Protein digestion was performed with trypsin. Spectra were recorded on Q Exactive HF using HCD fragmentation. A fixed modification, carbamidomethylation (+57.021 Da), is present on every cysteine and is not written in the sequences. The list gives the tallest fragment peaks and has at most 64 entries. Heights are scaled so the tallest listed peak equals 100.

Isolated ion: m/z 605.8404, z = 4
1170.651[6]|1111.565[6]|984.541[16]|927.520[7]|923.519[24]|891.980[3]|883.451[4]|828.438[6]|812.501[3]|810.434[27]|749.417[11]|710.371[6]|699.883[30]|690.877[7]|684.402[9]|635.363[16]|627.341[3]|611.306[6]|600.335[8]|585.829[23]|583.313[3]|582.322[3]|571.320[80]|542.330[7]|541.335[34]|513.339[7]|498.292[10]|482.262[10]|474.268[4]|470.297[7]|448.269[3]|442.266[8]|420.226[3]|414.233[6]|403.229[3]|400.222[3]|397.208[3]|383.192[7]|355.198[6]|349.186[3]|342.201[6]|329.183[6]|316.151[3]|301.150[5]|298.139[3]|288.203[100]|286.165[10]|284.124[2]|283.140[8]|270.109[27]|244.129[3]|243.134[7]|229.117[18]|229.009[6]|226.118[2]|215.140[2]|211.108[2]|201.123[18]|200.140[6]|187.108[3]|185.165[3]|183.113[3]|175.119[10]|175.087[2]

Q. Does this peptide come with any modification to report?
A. None to report.

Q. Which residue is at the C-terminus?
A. Arginine, R.

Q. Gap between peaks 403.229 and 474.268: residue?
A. That is a gap of 71.039, so it matches alanine (A) (residue mass 71.037).

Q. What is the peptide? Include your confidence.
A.
- AKELVPGDLVEVSVGDKIPADLR (almost certain)

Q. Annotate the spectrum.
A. [(175.12, "y1+"), (288.20, "y2+"), (403.23, "y3+"), (474.27, "y4+"), (571.32, "y5+"), (286.17, "y5++"), (684.40, "y6+"), (812.50, "y7+"), (927.52, "y8+"), (984.54, "y9+"), (1170.65, "y11+"), (585.83, "y11++"), (635.36, "y12++"), (699.88, "y13++"), (749.42, "y14++"), (891.98, "y17++"), (627.34, "y18+++"), (200.14, "b2+"), (329.18, "b3+"), (442.27, "b4+"), (541.34, "b5+"), (810.43, "b8+"), (923.52, "b9+"), (690.88, "y13-H2O++"), (183.11, "b2-NH3+"), (397.21, "b8-NH3++"), (513.34, "a5+"), (187.11, "int. VS"), (201.12, "int. DL-CO"), (215.14, "int. EL-CO"), (229.12, "int. DL"), (243.13, "int. EL"), (244.13, "int. DK"), (270.11, "int. PGD"), (284.12, "int. PAD"), (298.14, "int. EVS-H2O"), (301.15, "int. GDK"), (316.15, "int. EVS"), (342.20, "int. ELV"), (383.19, "int. PGDL"), (400.22, "int. VGDK"), (414.23, "int. GDKI"), (470.30, "int. KELV"), (482.26, "int. PGDLV"), (611.31, "int. PGDLVE")]

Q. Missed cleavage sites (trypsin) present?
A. n = 2; after K2 and K17.

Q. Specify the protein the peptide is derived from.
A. Calcium-transporting ATPase (sca-1, G5EEK8), residues 144 to 166.

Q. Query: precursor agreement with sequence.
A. Calc. m/z 605.8403, error +0.1 ppm.